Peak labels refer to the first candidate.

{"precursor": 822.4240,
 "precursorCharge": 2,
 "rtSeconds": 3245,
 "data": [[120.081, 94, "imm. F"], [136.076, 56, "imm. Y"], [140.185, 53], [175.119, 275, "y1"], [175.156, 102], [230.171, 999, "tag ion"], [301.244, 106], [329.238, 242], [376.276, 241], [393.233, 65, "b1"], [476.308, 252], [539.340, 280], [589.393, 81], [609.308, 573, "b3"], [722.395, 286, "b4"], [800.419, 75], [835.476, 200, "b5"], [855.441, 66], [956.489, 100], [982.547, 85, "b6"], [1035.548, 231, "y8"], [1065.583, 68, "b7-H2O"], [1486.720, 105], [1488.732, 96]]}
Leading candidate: (tmt)-YTDILFTEQER 99%
Calculated monoisotopic mass: 1642.8405 Da
Explained intensity: 62%
Backbone bonds with an ion: 6 of 10
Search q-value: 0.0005
Neutral mass: 1642.833 Da

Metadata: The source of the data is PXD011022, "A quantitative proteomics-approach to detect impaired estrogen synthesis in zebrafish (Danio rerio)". Sample origin: Danio rerio. Proteolytic enzyme: trypsin. Instrument of acquisition: Q Exactive.